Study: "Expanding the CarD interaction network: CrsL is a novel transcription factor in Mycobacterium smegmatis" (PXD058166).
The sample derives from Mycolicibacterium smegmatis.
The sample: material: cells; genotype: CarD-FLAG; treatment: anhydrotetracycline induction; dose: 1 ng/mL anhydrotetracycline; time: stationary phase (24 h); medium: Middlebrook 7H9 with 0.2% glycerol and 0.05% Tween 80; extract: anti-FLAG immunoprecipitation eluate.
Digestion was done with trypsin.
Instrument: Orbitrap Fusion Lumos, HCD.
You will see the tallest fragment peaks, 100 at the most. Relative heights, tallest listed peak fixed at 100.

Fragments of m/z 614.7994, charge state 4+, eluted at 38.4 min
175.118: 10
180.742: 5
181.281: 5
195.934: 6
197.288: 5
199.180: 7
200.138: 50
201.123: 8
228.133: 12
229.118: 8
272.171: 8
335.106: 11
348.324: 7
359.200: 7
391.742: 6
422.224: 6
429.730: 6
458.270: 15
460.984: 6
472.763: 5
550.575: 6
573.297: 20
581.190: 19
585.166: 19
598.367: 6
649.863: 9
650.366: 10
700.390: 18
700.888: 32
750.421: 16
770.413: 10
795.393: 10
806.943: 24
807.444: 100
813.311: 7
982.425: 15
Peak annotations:
175.118 → y1
272.171 → y2
359.200 → y3
458.270 → y4
573.297 → y5
795.393 → b15++
982.425 → y8
Top hit: KKGGEVEFVSADQVDYMDVSPR (90%)
Formula: C106H166N28O37S; Mass error: -0.2 ppm; Intensity explained: 16%; Protein: DNA-directed RNA polymerase subunit beta (rpoB, P60281); Position in protein: 554-575; Order not shown by the fragments: K1-V14, Y16-M17